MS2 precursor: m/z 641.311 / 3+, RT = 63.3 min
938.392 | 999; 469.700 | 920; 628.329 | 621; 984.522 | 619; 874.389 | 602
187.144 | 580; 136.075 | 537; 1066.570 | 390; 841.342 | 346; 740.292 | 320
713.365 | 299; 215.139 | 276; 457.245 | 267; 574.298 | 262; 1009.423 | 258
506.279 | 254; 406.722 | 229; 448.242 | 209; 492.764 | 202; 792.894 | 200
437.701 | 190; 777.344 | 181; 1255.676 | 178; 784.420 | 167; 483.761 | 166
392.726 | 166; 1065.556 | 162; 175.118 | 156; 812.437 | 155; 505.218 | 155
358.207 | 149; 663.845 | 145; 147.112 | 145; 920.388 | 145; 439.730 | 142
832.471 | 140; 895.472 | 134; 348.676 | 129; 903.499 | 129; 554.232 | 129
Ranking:
* KGHYLNVTAPTADEM[Oxidation]MK, probability 0.50
* KGHYLNVTAPTADEMM[Oxidation]K, probability 0.50
Protein match: Form I ribulose bisphosphate carboxylase large subunit (JAZ07_16005, A0A9E4N5G2); Precursor neutral mass: 1920.911 Da
Peak labels for the leading candidate:
m/z 136.075: immonium Y
m/z 147.112: y1
m/z 348.676: b6-NH3^2+
m/z 406.722: b7^2+
m/z 437.701: y8-CH4SO^2+
m/z 448.242: b8-H2O^2+
m/z 457.245: b8^2+
m/z 469.700: y8^2+
m/z 483.761: b9-H2O^2+
m/z 492.764: b9^2+
m/z 505.218: y9^2+
m/z 554.232: y4
m/z 713.365: b6
m/z 740.292: y6
m/z 777.344: y7-CH4SO
m/z 812.437: b7
m/z 841.342: y7
m/z 874.389: y8-CH4SO
m/z 895.472: b8-H2O
m/z 920.388: y8-H2O
m/z 938.392: y8
m/z 984.522: b9
m/z 1009.423: y9

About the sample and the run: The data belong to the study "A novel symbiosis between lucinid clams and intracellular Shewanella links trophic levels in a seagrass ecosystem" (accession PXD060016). Conditions of this sample: organism: Loripes orbiculatus with symbionts (Candidatus Thiodiazotropha taylori, Shewanella sp.); material: gill tissue; setting: intertidal seagrass sediment. Enzyme used for proteolysis: trypsin. MS instrument: Q Exactive HF | fragmentation: HCD.